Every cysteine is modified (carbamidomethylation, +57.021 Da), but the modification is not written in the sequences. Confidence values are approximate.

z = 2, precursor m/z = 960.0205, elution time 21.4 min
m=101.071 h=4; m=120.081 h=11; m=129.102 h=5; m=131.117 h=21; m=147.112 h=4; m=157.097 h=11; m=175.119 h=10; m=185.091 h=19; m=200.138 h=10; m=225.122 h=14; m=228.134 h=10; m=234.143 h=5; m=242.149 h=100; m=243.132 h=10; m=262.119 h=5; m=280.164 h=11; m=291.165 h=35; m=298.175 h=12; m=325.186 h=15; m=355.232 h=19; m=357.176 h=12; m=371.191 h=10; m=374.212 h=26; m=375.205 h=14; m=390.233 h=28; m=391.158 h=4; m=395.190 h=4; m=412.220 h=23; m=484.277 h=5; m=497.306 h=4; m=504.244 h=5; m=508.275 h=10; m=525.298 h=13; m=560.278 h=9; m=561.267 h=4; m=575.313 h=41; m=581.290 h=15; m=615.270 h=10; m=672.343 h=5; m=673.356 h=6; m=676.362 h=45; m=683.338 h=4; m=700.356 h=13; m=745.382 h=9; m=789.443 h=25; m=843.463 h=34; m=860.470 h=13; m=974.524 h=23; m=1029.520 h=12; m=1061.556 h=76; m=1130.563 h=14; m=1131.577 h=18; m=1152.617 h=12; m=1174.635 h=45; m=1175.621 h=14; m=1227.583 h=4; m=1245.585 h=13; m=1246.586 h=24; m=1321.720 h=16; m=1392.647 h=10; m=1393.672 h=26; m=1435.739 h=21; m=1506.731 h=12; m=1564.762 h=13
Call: LQLENFLSNALTGQVGSK (fairly high)
Elemental formula: C84H139N23O28; Calculated mass: 1918.0160 Da; Precursor error: +5.4 ppm; Protein's organism: Dictyostelium discoideum; Precursor neutral mass: 1918.026 Da; Residues whose order the peaks leave open: L1-Q2, G13-Q14
Marked peaks:
| m/z | ion |
|---|---|
| 101.071 | imm(Q) |
| 120.081 | imm(F) |
| 129.102 | y1-H2O |
| 147.112 | y1 |
| 157.097 | int(VG) |
| 200.138 | int(QV-CO) |
| 225.122 | b2-NH3 |
| 228.134 | int(QV) |
| 234.143 | y2 |
| 242.149 | b2 |
| 243.132 | int(LE) |
| 262.119 | int(NF) |
| 291.165 | y3 |
| 355.232 | b3 |
| 357.176 | int(LEN) |
| 371.191 | int(QLE) |
| 390.233 | y4 |
| 391.158 | int(ENF) |
| 484.277 | b4 |
| 504.244 | int(LENF) |
| 575.313 | y6 |
| 581.290 | b5-NH3 |
| 676.362 | y7 |
| 745.382 | b6 |
| 789.443 | y8 |
| 843.463 | y9-NH3 |
| 860.470 | y9 |
| 974.524 | y10 |
| 1061.556 | y11 |
| 1174.635 | y12 |
| 1321.720 | y13 |
| 1435.739 | y14 |

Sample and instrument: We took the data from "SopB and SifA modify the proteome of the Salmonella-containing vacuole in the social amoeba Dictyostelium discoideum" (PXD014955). Organisms in this study: Dictyostelium discoideum and Salmonella enterica subsp. enterica serovar Typhimurium str. 14028S. Sample details: fraction: gel slice 3. Cleavage enzyme: trypsin. Instrument and fragmentation method: Q Exactive, HCD.